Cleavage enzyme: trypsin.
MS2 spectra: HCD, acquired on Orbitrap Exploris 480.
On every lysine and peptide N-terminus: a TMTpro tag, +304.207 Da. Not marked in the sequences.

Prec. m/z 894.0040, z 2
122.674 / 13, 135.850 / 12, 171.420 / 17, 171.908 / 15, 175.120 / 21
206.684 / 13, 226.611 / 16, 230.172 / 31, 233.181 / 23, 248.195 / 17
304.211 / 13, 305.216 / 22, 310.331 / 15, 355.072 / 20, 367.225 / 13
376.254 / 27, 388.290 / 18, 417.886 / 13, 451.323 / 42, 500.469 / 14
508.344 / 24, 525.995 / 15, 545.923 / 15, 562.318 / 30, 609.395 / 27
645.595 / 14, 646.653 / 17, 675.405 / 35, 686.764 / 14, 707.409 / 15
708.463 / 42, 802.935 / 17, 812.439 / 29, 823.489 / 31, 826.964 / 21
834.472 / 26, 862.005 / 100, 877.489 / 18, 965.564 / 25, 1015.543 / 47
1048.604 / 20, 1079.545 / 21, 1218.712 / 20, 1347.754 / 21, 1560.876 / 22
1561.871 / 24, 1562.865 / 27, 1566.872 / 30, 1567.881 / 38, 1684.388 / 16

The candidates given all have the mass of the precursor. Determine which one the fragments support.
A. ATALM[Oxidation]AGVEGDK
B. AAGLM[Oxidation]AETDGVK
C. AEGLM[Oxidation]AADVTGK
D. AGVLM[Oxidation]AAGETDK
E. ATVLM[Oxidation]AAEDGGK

AEGLM[Oxidation]AADVTGK, listed as C.

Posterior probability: 0.99
Peak identities:
mz,ion
305.216,whole tag
376.254,b1
451.323,y1
508.344,y2
562.318,b3
609.395,y3
675.405,b4
708.463,y4
823.489,y5
862.005,parent-CH4SO++
965.564,y7
1015.543,b8-CH4SO
1048.604,y8-CH4SO
1079.545,b8
1218.712,y10-CH4SO
1347.754,y11-CH4SO